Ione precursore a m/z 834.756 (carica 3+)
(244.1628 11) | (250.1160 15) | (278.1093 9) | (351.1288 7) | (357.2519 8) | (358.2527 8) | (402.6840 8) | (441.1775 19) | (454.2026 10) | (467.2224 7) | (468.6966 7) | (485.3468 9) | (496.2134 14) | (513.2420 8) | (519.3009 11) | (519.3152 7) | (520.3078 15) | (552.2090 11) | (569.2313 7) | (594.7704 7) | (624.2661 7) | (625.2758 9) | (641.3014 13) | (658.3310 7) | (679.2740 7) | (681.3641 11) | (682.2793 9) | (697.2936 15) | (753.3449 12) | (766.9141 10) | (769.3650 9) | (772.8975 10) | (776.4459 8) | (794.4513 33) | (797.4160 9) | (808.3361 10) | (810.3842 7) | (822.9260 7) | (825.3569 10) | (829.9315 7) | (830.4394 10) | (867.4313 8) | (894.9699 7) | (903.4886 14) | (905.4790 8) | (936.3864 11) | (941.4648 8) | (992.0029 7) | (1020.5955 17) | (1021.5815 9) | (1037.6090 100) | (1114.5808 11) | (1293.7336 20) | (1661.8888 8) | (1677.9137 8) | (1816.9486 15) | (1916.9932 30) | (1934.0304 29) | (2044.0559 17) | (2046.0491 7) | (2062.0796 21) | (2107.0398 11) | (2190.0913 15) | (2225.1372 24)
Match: NYYQQQQQQQQPQNNVKIPK, 0.99
Modifications: none
Formula: C108H168N34O35
Bonds covered: 10 of 19
Neutral mass: 2501.246 Da
Identified fragments:
(244.1628 11) "y2" | (250.1160 15) "a2" | (278.1093 9) "b2" | (351.1288 7) "unassigned" | (357.2519 8) "y3" | (358.2527 8) "unassigned" | (402.6840 8) "unassigned" | (441.1775 19) "b3" | (454.2026 10) "int. PQNN" | (467.2224 7) "unassigned" | (468.6966 7) "unassigned" | (485.3468 9) "y4" | (496.2134 14) "unassigned" | (513.2420 8) "int. QQQQ" | (519.3009 11) "unassigned" | (519.3152 7) "y9²⁺" | (520.3078 15) "unassigned" | (552.2090 11) "b4-NH3" | (569.2313 7) "b4" | (594.7704 7) "unassigned" | (624.2661 7) "unassigned" | (625.2758 9) "unassigned" | (641.3014 13) "unassigned" | (658.3310 7) "unassigned" | (679.2740 7) "b5-H2O" | (681.3641 11) "unassigned" | (682.2793 9) "unassigned" | (697.2936 15) "b5" | (753.3449 12) "unassigned" | (766.9141 10) "y13-NH3²⁺" | (769.3650 9) "unassigned" | (772.8975 10) "unassigned" | (776.4459 8) "unassigned" | (794.4513 33) "unassigned" | (797.4160 9) "unassigned" | (808.3361 10) "b6-NH3" | (810.3842 7) "unassigned" | (822.9260 7) "unassigned" | (825.3569 10) "b6" | (829.9315 7) "unassigned" | (830.4394 10) "unassigned" | (867.4313 8) "unassigned" | (894.9699 7) "y15-NH3²⁺" | (903.4886 14) "y15²⁺" | (905.4790 8) "unassigned" | (936.3864 11) "b7-NH3" | (941.4648 8) "unassigned" | (992.0029 7) "unassigned" | (1020.5955 17) "y9-NH3" | (1021.5815 9) "unassigned" | (1037.6090 100) "y9" | (1114.5808 11) "unassigned" | (1293.7336 20) "y11" | (1661.8888 8) "unassigned" | (1677.9137 8) "y14" | (1816.9486 15) "unassigned" | (1916.9932 30) "y16-NH3" | (1934.0304 29) "y16" | (2044.0559 17) "unassigned" | (2046.0491 7) "unassigned" | (2062.0796 21) "y17" | (2107.0398 11) "unassigned" | (2190.0913 15) "unassigned" | (2225.1372 24) "y18"

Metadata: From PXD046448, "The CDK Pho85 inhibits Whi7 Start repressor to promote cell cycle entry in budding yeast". Sample from Saccharomyces cerevisiae. Phosphoproteomics of budding yeast comparing wild-type and pho85 deletion cells expressing GAL1-driven WHI7-HA induced with beta-estradiol. Whi7 was immunoprecipitated and phosphopeptides were enriched to find Pho85-dependent phosphorylation. Anti-HA immunoprecipitation of Whi7-HA, SP3 cleanup, trypsin digestion, TiO2 phosphopeptide enrichment, Evosep One LC, timsTOF Flex ddaPASEF positive mode. Sample conditions: genotype: wild type; method: TiO2 phospho enrichment, timsTOF Flex ddaPASEF. The peptides result from digestion with trypsin.